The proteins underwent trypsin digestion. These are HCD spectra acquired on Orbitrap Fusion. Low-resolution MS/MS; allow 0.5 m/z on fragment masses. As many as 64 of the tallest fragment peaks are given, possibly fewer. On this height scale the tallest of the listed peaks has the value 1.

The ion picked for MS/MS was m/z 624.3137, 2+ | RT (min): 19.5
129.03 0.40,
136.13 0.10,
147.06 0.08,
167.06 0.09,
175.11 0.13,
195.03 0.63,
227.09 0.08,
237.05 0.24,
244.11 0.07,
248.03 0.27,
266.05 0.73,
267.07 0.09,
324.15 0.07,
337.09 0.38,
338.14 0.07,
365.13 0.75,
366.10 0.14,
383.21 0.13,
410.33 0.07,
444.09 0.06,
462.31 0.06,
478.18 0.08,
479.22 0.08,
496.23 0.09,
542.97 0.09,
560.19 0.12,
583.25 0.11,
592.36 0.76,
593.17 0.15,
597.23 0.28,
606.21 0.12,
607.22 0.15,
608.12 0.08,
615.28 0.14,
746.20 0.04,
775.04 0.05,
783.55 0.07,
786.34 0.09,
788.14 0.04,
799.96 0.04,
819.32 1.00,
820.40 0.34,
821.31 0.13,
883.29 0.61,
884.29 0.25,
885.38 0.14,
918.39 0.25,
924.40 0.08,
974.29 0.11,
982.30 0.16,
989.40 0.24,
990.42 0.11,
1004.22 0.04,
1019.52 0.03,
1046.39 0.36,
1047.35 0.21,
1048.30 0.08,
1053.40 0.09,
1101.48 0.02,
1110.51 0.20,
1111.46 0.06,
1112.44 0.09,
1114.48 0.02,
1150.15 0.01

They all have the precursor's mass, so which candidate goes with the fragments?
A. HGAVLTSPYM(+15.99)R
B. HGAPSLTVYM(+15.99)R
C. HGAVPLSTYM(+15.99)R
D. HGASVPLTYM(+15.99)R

HGAVPLSTYM(+15.99)R, candidate C.

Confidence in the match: secure
Peak assignments:
  136.13 immonium Y
  167.06 a(2)
  175.11 y(1)
  195.03 b(2)
  248.03 b(3)-H2O
  266.05 b(3)
  337.09 y(5)++
  365.13 b(4)
  366.10 b(4) 13C
  444.09 b(5)-H2O
  462.31 b(5)
  615.28 parent-H2O++
  786.34 y(6)
  883.29 y(7)
  884.29 y(7) 13C
  982.30 y(8)
  1053.40 y(9)
  1110.51 y(10)
  1111.46 y(10) 13C